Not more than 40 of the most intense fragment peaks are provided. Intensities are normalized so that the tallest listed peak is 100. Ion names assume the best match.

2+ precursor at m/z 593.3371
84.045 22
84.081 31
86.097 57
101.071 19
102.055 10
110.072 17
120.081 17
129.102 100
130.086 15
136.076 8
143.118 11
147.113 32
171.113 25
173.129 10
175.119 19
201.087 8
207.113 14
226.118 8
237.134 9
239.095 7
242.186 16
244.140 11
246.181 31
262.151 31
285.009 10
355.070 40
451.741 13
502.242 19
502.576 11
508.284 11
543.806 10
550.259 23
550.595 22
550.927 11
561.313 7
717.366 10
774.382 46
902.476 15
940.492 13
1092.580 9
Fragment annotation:
147.113,y1
246.181,y2
717.366,y6
774.382,y7
902.476,y8
451.741,y8²⁺
508.284,y9²⁺
543.806,y10²⁺
171.113,b2
940.492,b9
129.102,y1-H2O
130.086,y1-NH3
143.118,a2
84.045,immonium Q-NH3
84.081,immonium K-NH3
86.097,immonium L/I
101.071,immonium Q
Call: VALKGPQMDVK
Chance of being right: 99%
Explained intensity: 58%
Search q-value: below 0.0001
Protein: Protein AHNAK2 (AHNAK2, Q8IVF2)

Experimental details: Species in the dataset: Homo sapiens and Mus musculus. The proteins were cleaved with trypsin. MS instrument: Q Exactive.